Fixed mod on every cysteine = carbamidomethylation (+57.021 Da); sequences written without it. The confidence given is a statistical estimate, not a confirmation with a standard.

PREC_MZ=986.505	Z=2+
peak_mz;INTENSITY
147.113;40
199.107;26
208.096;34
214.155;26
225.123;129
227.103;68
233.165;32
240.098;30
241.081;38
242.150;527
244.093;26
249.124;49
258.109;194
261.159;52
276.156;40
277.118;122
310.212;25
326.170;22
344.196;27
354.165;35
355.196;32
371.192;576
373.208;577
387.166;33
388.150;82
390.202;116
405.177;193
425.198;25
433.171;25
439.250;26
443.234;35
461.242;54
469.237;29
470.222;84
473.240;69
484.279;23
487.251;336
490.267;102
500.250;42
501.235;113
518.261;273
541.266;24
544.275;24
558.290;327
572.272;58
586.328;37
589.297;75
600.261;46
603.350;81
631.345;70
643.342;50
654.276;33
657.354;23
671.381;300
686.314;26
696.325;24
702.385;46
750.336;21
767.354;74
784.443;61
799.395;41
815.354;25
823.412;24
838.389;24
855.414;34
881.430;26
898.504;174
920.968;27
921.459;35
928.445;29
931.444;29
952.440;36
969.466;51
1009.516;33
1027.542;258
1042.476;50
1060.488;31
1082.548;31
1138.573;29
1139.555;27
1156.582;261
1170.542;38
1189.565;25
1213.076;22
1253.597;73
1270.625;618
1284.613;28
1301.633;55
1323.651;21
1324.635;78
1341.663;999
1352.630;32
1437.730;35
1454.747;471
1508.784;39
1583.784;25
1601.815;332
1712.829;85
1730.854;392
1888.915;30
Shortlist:
  IQEFLANEENILANPEK, probability 99%
Share of listed intensity explained: 81% | Bond coverage: 14 of 16 | From protein: OPT oligopeptide transporter (SMACR_03063, A0A8S8ZU29) | Taxon: Sordaria macrospora | Observed mass: 1970.995 Da | Order taken from the database: I1-Q2, N10-I11
Interpreted peaks:
m/z 1341.663: y12
m/z 1270.625: y11
m/z 373.208: y3
m/z 371.192: b3
m/z 242.150: b2
m/z 1454.747: y13
m/z 1730.854: y15
m/z 487.251: y4
m/z 1601.815: y14
m/z 558.290: y5
m/z 518.261: b4
m/z 1156.582: y10
m/z 1027.542: y9
m/z 258.109: internal-QE
m/z 405.177: internal-QEF
m/z 898.504: y8
m/z 225.123: b2-17
m/z 277.118: internal-EF
m/z 390.202: internal-EFL
m/z 501.235: b4-17
m/z 490.267: a4
m/z 470.222: y4-17
m/z 603.350: a5
m/z 1324.635: y12-17
m/z 1253.597: y11-17
m/z 631.345: b5
m/z 227.103: internal-PE
m/z 1301.633: b11
m/z 461.242: internal-EFLA
m/z 261.159: internal-FL
m/z 249.124: internal-EF-28
m/z 702.385: b6
m/z 500.250: b4-18
m/z 799.395: b7-17
m/z 276.156: y2
m/z 147.113: y1
m/z 1170.542: b10-18
m/z 921.459: y16-17(2+)
m/z 1437.730: y13-17
m/z 354.165: b3-17
m/z 387.166: internal-QEF-18
m/z 233.165: internal-FL-28
m/z 355.196: y3-18
m/z 240.098: internal-QE-18
m/z 928.445: b8-17
m/z 1138.573: y10-18
m/z 469.237: y4-18
m/z 1284.613: b11-17
m/z 1139.555: y10-17
m/z 214.155: a2
m/z 199.107: internal-PE-28
m/z 244.093: internal-NE
m/z 541.266: y5-17
m/z 1323.651: y12-18

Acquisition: This sample is of Sordaria macrospora origin. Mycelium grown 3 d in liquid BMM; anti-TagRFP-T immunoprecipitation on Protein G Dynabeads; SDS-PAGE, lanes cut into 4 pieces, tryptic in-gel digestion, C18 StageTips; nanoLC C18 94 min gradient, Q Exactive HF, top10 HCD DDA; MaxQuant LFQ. The proteins had been digested by trypsin. Tandem mass spectra were obtained on Q Exactive HF. Charge deconvolution was applied to those fragments whose charge was readable.